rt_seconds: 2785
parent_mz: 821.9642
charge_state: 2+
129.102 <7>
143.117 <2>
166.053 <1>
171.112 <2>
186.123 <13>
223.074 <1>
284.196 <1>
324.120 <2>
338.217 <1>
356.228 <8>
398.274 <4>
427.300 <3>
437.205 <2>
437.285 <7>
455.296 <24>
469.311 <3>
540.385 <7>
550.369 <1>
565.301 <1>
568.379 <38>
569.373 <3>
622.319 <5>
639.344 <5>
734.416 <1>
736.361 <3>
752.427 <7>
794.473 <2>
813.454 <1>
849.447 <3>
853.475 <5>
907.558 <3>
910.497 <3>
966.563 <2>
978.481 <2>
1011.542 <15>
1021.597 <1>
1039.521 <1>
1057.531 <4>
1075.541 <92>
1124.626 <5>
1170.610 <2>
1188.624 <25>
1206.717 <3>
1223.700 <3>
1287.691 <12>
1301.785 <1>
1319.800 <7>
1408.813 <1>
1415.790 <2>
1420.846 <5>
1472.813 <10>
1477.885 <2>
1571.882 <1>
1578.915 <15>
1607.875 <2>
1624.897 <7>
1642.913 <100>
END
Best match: AVGKVIPELNGKLTGM[Oxidation]
Confidence: high, 99%
Molecular formula: C72H127N19O22S | Monoisotopic mass: 1641.9124 Da | Error: +0.9 ppm | Matched intensity: 88% | Cleavages seen: 15 of 15 | Source protein: Glyceraldehyde-3-phosphate dehydrogenase (GAPDH, P10096) | Protein positions: 214-229 | Protein's organism: Bos taurus
Identified fragments:
  166.053 y1
  223.074 y2
  324.120 y3
  437.205 y4
  565.301 y5
  622.319 y6
  736.361 y7
  849.447 y8
  978.481 y9
  1075.541 y10
  1188.624 y11
  1287.691 y12
  1415.790 y13
  1472.813 y14
  1571.882 y15
  171.112 b2
  356.228 b4
  455.296 b5
  568.379 b6
  794.473 b8
  907.558 b9
  1021.597 b10
  1206.717 b12
  1319.800 b13
  1420.846 b14
  1011.542 y10-CH4SO
  1057.531 y10-H2O
  1124.626 y11-CH4SO
  1170.610 y11-H2O
  1223.700 y12-CH4SO
  1408.813 y14-CH4SO
  338.217 b4-H2O
  437.285 b5-H2O
  550.369 b6-H2O
  1301.785 b13-H2O
  143.117 a2
  427.300 a5
  540.385 a6
  813.454 p-NH3++
  1642.913 p
  186.123 internal GK
  398.274 internal GKVI
  639.344 internal PELNGK

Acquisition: Sample species: Bos taurus. Protease treatment was omitted before the peptides were measured.